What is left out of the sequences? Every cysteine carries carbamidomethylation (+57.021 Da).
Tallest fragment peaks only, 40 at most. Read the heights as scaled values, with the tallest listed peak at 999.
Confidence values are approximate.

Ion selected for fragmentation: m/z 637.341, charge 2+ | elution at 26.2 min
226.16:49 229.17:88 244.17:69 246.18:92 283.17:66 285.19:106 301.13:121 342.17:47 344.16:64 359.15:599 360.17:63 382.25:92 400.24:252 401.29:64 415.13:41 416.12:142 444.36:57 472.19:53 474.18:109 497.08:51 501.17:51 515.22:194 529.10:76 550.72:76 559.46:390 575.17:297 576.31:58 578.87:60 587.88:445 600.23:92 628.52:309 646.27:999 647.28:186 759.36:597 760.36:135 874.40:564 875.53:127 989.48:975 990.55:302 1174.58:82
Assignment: VGKDDIATDIAR
Conf.: 99%
Could also be: none
Modified residues: none
Molecular formula: C53H92N16O20
Bond coverage: 10 of 11
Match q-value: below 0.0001
From protein: L-Ala-D/L-Glu epimerase (ykfB, O34508)
Neutral mass: 1272.667 Da
Fragment assignments: y6 at 646.27, y9 at 989.48, y3 at 359.15, y7 at 759.36, y8 at 874.40, y11^2 at 587.88, y10^2 at 559.46, precursor-18^2 at 628.52, y9+i at 990.55, y5 at 575.17, b4 at 400.24, b5 at 515.22, y6+i at 647.28, y7+i at 760.36, y8+i at 875.53, y4 at 474.18, b3 at 285.19, b4-18 at 382.25, y2 at 246.18, a6 at 600.23, y2-17 at 229.17, y11 at 1174.58, b4+i at 401.29, y3+i at 360.17, y11-18^2 at 578.87, y5+i at 576.31, b5-18 at 497.08, y3-17 at 342.17

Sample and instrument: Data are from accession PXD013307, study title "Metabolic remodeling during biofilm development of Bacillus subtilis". Source organism: Bacillus subtilis subsp. subtilis NCIB 3610 = ATCC 6051 = DSM 10. Experimental condition: strain: NCIB 3610; material: pellicle biofilm cells; time: 28 h. Proteins were subjected to digestion with trypsin. Fragmentation used: HCD. Fragment tolerance: 0.5 m/z.